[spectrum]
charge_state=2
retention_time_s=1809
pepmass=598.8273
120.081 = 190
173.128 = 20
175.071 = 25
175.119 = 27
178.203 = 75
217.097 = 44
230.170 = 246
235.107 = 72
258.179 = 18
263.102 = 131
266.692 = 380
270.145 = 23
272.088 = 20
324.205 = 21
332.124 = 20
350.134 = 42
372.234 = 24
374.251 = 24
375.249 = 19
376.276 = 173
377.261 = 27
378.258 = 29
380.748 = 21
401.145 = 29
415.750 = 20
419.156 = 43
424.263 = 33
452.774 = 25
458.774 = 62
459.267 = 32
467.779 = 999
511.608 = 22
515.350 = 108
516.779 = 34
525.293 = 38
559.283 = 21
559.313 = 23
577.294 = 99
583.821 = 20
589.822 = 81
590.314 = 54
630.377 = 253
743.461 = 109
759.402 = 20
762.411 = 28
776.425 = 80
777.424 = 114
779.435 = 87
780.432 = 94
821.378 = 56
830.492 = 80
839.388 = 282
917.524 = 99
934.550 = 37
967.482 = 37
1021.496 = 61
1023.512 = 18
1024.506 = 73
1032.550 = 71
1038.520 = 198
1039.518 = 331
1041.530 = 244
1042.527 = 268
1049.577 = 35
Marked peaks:
376.276 y1 +K(+229.16)
380.748 y4^2 +LDR
424.263 y5^2 +S
934.550 y6 +S
467.779 y6^2
1049.577 y7 +D
525.293 y7^2
263.102 b2 +FD
350.134 b3 +S
821.378 b7
515.350 y2-17
630.377 y3-17
743.461 y4-17
372.234 y4-17^2
830.492 y5-17
415.750 y5-17^2
917.524 y6-17
458.774 y6-18^2
459.267 y6-17^2
1032.550 y7-17
516.779 y7-17^2
332.124 b3-18
419.156 b4-18
235.107 a2
589.822 prec-18^2
590.314 prec-17^2
175.071 int SS
120.081 imm(F)
230.170 tag ion
Rank 1: FDSSLDRK(+229.16), very strong
Mods: a TMT 6/10/11-plex tag on K8 | Formula: C49[13C]4H86N13[15N]O17 | Intensity explained: 52% | Protein match: Peptidyl-prolyl cis-trans isomerase FKBP4 (Fkbp4, P30416) | Position in protein: 67-74 | Taxon: Mus musculus | Precursor neutral mass: 1195.640 Da | Stretches of unproven order: L5-R7

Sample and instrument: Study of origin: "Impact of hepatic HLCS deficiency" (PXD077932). The sample material stems from Mus musculus. Sample details: run type: fraction series; material: liver; genotype: Hlcs floxed; time: 24 h fasted; tmt mix: eGFP-injected control and iCre-injected Hlcs liver knockout; fraction: 24. The protease here was trypsin. Spectra were acquired by HCD fragmentation; the instrument was Orbitrap Fusion Lumos.